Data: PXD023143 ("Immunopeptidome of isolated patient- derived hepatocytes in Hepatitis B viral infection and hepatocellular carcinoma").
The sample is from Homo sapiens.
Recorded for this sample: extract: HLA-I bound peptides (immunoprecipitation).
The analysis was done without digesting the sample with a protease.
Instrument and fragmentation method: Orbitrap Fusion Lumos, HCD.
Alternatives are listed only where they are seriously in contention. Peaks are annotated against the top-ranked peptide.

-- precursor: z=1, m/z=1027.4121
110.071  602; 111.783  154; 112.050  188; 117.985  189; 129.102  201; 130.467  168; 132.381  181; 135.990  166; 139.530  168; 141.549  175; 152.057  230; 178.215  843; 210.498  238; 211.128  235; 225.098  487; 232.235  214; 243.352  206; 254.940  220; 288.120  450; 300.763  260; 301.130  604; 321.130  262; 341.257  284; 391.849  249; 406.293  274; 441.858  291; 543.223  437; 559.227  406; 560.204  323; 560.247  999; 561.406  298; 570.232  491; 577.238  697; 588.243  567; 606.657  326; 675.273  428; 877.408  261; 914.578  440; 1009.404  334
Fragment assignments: 577.238 (y5); 288.120 (b3 +TAD); 588.243 (b5 +YH); 675.273 (b6 +S); 559.227 (y5-H2O); 560.204 (y5-NH3); 570.232 (b5-H2O); 560.247 (a5); 1009.404 (prec-H2O); 110.071 (imm(H))
Suggested sequence: TADYHSNGY
Confidence in the match: almost certain
Modified residues: none
Theoretical neutral mass: 1026.4043 Da
Mass error: +0.5 ppm
Share of listed intensity explained: 39%
Cleavages seen: 4 of 8
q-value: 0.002
Residues whose order the peaks leave open: T1-D3, N7-Y9